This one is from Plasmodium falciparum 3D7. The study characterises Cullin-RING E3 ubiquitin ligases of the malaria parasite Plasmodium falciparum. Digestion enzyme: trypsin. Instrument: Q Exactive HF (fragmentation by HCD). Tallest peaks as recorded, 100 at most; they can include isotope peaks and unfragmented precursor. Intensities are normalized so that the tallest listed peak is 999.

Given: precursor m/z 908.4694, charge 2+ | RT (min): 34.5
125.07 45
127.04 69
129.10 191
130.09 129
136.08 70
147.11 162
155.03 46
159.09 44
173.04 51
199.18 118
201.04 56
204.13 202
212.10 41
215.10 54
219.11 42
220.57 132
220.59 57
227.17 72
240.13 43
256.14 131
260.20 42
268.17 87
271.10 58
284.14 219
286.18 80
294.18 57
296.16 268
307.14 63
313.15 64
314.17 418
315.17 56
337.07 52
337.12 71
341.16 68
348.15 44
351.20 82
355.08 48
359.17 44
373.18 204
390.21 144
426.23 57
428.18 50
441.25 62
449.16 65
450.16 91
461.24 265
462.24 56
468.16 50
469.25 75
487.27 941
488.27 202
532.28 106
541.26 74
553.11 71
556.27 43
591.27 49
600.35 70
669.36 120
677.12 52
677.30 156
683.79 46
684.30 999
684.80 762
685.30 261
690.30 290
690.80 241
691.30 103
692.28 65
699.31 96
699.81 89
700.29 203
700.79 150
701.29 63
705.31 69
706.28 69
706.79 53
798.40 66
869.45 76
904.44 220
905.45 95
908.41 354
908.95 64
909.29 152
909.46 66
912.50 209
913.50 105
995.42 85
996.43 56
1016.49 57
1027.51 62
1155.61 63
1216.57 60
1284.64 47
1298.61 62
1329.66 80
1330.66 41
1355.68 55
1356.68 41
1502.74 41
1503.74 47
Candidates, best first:
1) [+27.9949]-VSVFAEKDPSQIPWGK (prob. 0.75)
2) VS[+27.9949]VFAEKDPSQIPWGK (prob. 0.10)
The site of the modification is ambiguous.
Species: Plasmodium falciparum; Precursor neutral mass: 1814.924 Da
Assigned peaks for the leading candidate: 129.10 y1-18; 130.09 y1-17; 147.11 y1; 159.09 immonium W; 204.13 y2; 215.10 b2; 219.11 internal FA; 256.14 internal PW-28; 284.14 internal PW; 286.18 a3; 296.16 b3-18; 313.15 internal PSQ; 314.17 b3; 315.17 b3 13C; 341.16 internal PWG; 348.15 internal FAE; 373.18 y3-17; 390.21 y3; 426.23 internal PSQI; 428.18 internal DPSQ; 461.24 b4; 462.24 b4 13C; 469.25 y4-18; 487.27 y4; 488.27 y4 13C; 532.28 b5; 600.35 y5; 669.36 y12-18^2; 798.40 y7-17; 904.44 b8; 905.45 b8 13C; 912.50 y8; 913.50 y8 13C; 1027.51 y9; 1155.61 y10; 1216.57 b11; 1284.64 y11; 1329.66 b12; 1330.66 b12 13C; 1355.68 y12; 1356.68 y12 13C